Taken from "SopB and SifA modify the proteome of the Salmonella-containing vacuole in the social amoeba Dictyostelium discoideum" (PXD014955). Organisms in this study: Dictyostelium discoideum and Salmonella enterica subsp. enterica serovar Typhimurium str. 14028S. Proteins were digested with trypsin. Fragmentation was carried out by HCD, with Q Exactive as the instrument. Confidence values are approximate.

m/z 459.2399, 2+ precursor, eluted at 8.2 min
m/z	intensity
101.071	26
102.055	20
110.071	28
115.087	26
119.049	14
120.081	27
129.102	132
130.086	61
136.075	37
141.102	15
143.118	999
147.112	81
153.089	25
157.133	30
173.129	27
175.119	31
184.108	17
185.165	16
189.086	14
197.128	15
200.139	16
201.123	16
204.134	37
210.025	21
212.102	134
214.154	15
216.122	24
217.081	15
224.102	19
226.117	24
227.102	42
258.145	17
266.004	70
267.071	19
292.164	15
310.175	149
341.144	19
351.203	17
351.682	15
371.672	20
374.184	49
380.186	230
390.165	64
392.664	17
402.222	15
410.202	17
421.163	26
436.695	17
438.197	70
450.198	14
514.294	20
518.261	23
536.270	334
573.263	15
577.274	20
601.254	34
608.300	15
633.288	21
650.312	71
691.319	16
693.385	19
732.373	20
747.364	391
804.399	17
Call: [+57.0215]-IPNPEYK
Estimated probability: 0.90
Mods: carbamidomethylation on the N-terminus; Formula: C42H64N10O13; Calculated mass: 916.4654 Da; Precursor mass error: -0.2 ppm; Bond coverage: 5 of 6; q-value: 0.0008; Organism: Dictyostelium discoideum; Precursor neutral mass: 916.465 Da; Stretches of unproven order: P4-E5
Assignments:
102.055,immonium E
129.102,y1-H2O
130.086,y1-NH3
136.075,immonium Y
143.118,a1
147.112,y1
184.108,int(PN-CO)
212.102,int(PN)
227.102,int(PE)
292.164,y2-H2O
310.175,y2
341.144,int(NPE)
374.184,y6++
390.165,int(PEY)
438.197,int(PNPE)
518.261,y4-H2O
536.270,y4
608.300,b5
633.288,y5-NH3
650.312,y5
747.364,y6